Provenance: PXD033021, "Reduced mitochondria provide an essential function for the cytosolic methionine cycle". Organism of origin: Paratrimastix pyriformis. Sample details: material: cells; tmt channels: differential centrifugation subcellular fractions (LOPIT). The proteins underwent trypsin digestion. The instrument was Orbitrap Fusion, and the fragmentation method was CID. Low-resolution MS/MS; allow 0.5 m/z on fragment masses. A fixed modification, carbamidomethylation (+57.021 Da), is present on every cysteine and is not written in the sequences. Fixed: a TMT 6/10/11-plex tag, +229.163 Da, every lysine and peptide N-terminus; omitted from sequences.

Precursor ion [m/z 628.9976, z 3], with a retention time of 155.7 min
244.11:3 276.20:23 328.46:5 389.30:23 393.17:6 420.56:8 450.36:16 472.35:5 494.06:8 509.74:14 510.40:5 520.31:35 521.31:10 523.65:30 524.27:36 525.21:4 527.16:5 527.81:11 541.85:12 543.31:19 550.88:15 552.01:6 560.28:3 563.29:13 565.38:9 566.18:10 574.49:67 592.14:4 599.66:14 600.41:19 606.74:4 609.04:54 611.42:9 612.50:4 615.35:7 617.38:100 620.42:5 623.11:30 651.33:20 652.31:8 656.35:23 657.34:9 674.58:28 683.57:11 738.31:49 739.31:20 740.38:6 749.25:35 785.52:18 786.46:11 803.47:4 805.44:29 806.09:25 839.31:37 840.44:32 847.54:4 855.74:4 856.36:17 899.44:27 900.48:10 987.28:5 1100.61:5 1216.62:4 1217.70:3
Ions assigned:
y2	276.20
y3	389.30
y4	520.31
y5	651.33
y6	738.31
y7	839.31
y7++	420.56
y9	1100.61
y9++	550.88
y10++	615.35
b2	472.35
b3	543.31
b4	656.35
b5	785.52
b5++	393.17
b6	899.44
b6++	450.36
b7++	524.27
b8++	574.49
b10++	683.57
b11++	749.25
b12++	805.44
b13++	856.36
y9-H2O++	541.85
b8-H2O++	565.38
b9-H2O	1216.62
b9-H2O++	609.04
b10-H2O++	674.58
precursor-H2O+++	623.11
y4 13C	521.31
y5 13C	652.31
b4 13C	657.34
y6 13C	739.31
b5 13C	786.46
b6 13C	900.48
b9-H2O 13C	1217.70
Ranking:
  IEAIENFTSMMITR 99%
Mods: only the fixed ones | Monoisotopic mass: 1883.9688 Da | Explained intensity: 68% | Backbone bonds with an ion: 12 of 13 | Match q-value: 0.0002 | Neutral mass: 1883.971 Da | Order not fixed by the main ion series: I1-E2